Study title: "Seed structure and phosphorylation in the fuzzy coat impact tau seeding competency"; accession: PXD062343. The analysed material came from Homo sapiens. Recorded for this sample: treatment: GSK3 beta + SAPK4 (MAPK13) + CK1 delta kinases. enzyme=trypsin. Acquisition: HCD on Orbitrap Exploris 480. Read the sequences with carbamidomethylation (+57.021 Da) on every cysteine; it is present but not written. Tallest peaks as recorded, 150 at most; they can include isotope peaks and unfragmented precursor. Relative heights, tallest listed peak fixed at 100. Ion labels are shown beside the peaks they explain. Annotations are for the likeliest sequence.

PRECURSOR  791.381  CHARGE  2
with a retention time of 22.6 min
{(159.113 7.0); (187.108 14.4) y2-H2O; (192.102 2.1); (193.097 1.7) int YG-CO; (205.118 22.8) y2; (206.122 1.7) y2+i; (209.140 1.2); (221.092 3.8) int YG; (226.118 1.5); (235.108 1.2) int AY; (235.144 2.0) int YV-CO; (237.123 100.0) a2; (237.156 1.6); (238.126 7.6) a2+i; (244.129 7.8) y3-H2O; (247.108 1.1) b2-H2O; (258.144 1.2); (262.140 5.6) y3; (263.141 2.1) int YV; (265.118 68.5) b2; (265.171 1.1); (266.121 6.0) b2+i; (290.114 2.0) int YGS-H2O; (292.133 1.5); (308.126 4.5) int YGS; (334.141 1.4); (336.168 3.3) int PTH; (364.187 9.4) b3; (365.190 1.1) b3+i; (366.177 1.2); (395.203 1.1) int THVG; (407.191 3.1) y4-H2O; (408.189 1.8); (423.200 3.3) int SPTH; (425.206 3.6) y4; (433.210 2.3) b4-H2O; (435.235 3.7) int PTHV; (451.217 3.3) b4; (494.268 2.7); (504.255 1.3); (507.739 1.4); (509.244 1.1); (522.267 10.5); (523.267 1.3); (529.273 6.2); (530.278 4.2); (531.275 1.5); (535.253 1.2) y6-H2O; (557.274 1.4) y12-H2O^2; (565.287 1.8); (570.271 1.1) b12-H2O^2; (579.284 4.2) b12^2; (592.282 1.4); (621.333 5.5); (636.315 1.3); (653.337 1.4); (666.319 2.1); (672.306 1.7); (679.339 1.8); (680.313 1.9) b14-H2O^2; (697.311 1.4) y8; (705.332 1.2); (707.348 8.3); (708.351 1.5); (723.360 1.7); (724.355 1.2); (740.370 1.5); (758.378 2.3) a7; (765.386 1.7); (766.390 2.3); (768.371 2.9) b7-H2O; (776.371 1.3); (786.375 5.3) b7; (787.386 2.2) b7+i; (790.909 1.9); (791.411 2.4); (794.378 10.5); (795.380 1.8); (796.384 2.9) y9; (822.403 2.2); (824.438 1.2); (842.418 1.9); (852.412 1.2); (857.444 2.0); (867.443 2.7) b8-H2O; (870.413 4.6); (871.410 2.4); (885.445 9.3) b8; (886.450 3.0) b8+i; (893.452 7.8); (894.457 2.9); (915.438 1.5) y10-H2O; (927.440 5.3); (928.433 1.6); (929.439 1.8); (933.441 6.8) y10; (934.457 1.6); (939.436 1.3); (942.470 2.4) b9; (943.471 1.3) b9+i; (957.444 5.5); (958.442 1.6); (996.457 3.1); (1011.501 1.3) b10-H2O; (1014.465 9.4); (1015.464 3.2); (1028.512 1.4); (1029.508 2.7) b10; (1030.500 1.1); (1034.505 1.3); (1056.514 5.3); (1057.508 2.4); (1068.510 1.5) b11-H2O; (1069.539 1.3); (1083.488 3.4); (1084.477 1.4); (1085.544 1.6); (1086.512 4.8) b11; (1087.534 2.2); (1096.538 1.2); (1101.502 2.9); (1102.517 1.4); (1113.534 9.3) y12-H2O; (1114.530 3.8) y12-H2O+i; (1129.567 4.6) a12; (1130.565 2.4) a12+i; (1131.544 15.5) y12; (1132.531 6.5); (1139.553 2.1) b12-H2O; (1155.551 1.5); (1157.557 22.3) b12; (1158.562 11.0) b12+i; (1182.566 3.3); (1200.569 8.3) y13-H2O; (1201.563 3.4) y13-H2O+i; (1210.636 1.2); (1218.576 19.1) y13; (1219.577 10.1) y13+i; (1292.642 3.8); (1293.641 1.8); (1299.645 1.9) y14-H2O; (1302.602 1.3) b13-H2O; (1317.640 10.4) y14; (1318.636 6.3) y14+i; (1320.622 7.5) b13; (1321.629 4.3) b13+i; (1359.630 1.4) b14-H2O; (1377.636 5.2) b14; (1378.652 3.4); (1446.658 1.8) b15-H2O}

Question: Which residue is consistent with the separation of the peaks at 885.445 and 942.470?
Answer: Delta = 57.025; match: glycine (G) (residue mass 57.021).

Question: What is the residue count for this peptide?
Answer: The peptide has 16 residues.

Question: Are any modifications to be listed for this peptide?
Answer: Negative.

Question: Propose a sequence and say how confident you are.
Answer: TYVSPTHVGSGAYGSV (99%)

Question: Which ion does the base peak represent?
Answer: The ion a2 accounts for m/z 237.123: the first 2 residues (TY), charge 1+, minus CO.